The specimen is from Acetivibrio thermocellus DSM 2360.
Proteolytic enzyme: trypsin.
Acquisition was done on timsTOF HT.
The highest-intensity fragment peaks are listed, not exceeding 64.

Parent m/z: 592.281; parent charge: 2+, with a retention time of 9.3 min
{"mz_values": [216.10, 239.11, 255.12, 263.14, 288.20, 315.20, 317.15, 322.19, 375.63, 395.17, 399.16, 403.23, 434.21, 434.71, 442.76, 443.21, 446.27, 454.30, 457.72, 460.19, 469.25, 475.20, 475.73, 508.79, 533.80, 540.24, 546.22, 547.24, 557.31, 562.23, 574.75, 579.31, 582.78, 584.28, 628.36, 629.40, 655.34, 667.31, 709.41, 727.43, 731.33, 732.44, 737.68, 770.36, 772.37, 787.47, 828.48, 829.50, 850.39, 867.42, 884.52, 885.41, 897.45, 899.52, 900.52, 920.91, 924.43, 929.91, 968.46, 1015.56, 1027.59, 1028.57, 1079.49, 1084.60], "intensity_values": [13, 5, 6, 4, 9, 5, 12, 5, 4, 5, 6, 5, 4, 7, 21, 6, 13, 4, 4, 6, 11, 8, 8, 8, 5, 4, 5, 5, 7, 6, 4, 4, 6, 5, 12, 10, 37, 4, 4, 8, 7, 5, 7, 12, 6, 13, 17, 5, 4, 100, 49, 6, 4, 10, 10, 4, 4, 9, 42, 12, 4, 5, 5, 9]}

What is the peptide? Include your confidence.
SQTPDWFFR
Certainty: 0.99

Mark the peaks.
b2+ at 216.10, b3+ at 317.15, y2+ at 322.19, internal PDW at 399.16, y6++ at 434.21, y3+ at 469.25, y7-H2O++ at 475.73, y8-NH3++ at 540.24, y4+ at 655.34, y5+ at 770.36, y6-NH3+ at 850.39, y6+ at 867.42, y7+ at 968.46, y8-NH3+ at 1079.49

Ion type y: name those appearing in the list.
y2, y3, y4, y5, y6 and y7.

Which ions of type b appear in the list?
b2 and b3.

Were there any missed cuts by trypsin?
No missed cleavages.